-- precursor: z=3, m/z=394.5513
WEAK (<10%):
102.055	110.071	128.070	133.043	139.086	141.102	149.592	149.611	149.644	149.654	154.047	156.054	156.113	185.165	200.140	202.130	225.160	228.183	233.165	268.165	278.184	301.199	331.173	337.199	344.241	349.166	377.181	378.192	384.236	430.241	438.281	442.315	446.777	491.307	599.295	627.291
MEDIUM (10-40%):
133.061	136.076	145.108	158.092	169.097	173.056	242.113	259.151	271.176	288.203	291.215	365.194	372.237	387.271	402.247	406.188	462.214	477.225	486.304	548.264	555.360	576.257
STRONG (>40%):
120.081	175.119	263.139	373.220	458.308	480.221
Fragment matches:
120.081 → imm(F)
136.076 → imm(Y)
141.102 → internal PA-28
145.108 → intact tag
158.092 → y_1-17
169.097 → internal PA
175.119 → y_1
202.130 → b_1
268.165 → internal PAV
271.176 → y_2-17
278.184 → y_5(2+)
288.203 → y_2
337.199 → a_2
365.194 → b_2
387.271 → y_3
458.308 → y_4
462.214 → b_3-18
480.221 → b_3
555.360 → y_5
599.295 → a_4
627.291 → b_4
Assignment: [iTRAQ4plex]-GYDFPAVLR, probability 99%
Modifications: an iTRAQ 4-plex tag on the N-terminus | Molecular formula: C53[13C]3H84N13[15N]O14 | Monoisotopic mass: 1180.6362 Da | Error: -3.5 ppm | Bond coverage: 8 of 8 | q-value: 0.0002 | Source protein: EH domain-containing protein 2 (Ehd2, Q8BH64) | Residues whose order the peaks leave open: none

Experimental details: Sample: Mus musculus. Recorded for this sample: material: sperm; itraq mix: Cmtm4 knockout and wild type. The peptides come from proteins digested with trypsin. The experiment used Q Exactive as its mass spectrometer.